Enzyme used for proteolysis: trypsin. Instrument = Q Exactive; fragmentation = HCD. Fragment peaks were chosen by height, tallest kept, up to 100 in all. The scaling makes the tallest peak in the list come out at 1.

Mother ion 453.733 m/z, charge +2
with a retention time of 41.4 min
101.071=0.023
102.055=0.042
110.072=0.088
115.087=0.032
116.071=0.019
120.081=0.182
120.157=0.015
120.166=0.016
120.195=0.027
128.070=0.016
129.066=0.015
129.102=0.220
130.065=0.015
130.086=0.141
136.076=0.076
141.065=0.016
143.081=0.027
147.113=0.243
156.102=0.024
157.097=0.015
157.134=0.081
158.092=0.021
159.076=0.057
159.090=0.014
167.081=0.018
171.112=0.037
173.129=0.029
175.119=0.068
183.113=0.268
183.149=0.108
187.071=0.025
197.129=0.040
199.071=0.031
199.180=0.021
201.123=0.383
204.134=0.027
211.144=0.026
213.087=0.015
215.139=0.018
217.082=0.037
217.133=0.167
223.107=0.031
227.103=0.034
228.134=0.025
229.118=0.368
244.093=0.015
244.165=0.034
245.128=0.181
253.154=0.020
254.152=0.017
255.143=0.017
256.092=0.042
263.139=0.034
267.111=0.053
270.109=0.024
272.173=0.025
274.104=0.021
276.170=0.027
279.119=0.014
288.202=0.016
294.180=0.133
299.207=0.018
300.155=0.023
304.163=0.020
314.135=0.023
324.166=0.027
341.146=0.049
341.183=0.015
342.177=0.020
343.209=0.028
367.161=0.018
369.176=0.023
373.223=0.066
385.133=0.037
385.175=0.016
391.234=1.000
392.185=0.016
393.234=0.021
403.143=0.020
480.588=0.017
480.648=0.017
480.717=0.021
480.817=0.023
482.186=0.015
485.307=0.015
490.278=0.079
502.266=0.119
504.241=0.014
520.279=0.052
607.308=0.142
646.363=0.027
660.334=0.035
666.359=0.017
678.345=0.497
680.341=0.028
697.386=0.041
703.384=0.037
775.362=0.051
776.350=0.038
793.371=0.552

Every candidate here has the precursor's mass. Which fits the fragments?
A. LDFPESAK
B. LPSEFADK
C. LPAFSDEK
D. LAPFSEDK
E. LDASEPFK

LDASEPFK (E).

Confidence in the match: 99%
Explained peaks: y1 (147.113); y2 (294.180); y3 (391.234); y4 (520.279); y5 (607.308); y6 (678.345); y7 (793.371); b2 (229.118); b3 (300.155); y1-H2O (129.102); y1-NH3 (130.086); y2-H2O (276.170); y3-H2O (373.223); y4-H2O (502.266); y6-H2O (660.334); y7-H2O (775.362); y7-NH3 (776.350); b4-H2O (369.176); a2 (201.123); AS-H2O internal (141.065); AS internal (159.076); DA internal (187.071); SE-H2O internal (199.071); SE internal (217.082); PF-CO internal (217.133); EP internal (227.103); PF internal (245.128); DAS-H2O internal (256.092); DAS internal (274.104); SEP internal (314.135); DASE internal (403.143); immonium E (102.055); immonium F (120.081)